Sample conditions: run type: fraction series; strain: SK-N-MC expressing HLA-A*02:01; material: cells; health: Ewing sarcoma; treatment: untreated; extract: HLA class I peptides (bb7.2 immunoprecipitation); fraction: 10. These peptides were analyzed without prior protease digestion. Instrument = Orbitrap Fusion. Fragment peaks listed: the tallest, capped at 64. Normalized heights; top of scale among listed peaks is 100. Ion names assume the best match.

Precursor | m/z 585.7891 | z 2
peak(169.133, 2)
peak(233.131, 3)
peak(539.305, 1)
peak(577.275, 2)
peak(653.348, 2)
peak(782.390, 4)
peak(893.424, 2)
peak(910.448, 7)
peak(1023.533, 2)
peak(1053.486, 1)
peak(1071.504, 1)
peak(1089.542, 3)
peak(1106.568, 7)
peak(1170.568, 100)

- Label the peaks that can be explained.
  233.131 -> a2, 539.305 -> y4, 577.275 -> prec-NH3++, 653.348 -> y5, 782.390 -> y6, 893.424 -> y7-NH3, 910.448 -> y7, 1023.533 -> y8, 1053.486 -> b8, 1170.568 -> prec

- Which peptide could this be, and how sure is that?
  M[+15.9949]LQENHQRV
Estimated confidence: 0.99
Other candidates: none

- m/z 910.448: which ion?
  What appears at m/z 910.448 is y7, namely the last 7 residues (QENHQRV), charge 1+.

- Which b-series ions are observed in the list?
  b8.